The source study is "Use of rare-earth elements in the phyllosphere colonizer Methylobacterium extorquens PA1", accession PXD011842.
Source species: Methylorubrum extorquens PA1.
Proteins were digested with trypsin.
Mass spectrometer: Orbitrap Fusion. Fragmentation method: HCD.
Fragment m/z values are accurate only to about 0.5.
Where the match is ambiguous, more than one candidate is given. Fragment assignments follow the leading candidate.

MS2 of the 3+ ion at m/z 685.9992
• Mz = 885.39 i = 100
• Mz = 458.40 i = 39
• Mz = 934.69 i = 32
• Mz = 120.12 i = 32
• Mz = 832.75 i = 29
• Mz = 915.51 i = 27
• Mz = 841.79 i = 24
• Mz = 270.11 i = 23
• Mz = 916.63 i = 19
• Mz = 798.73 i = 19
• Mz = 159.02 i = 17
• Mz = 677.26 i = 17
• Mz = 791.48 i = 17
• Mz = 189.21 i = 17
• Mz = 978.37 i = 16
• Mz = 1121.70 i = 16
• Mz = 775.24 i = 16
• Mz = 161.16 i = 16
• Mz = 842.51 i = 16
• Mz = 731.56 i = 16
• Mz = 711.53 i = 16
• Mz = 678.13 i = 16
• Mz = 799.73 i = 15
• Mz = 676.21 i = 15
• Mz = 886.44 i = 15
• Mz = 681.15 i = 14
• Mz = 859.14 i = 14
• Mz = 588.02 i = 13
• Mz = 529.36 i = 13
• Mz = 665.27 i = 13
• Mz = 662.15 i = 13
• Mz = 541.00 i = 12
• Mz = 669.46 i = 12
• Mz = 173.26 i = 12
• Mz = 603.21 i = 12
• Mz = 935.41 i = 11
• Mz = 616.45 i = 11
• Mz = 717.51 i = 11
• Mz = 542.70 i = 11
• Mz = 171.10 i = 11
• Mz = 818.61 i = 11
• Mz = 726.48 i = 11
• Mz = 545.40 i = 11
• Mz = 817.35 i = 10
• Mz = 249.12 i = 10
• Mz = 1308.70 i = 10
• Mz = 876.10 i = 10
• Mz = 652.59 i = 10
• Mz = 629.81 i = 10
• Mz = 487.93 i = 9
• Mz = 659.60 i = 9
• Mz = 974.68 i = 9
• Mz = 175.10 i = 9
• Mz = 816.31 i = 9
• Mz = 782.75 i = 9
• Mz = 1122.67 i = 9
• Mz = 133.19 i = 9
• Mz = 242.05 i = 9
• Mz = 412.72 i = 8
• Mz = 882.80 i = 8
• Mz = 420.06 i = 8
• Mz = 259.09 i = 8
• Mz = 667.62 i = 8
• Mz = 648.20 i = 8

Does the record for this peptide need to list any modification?
Yes, report carbamidomethylation on C6.

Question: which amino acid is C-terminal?
Arginine [R].

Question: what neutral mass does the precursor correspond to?
M = (m/z − 1.00728) × 3 = 2054.976 Da.

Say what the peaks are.
120.12 = F immonium, 159.02 = W immonium, 161.16 = a2, 171.10 = b2-H2O, 173.26 = y3(2+), 175.10 = y1, 189.21 = b2, 458.40 = b5-H2O, 487.93 = y9(2+), 545.40 = y5, 616.45 = y6, 652.59 = y17(3+), 731.56 = y7, 841.79 = y14(2+), 842.51 = y8-NH3, 885.39 = y15(2+), 934.69 = y16(2+), 935.41 = b8, 974.68 = y9, 978.37 = y17(2+), 1121.70 = y10, 1122.67 = y10 M+1

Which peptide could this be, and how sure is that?
TSVSTC[+57.0215]LWFDKDAEAAVR
Confidence: high, 99%
Also possible: none found

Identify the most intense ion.
m/z 885.39 corresponds to y15(2+), i.e. the last 15 residues (STCLWFDKDAEAAVR), charge 2+.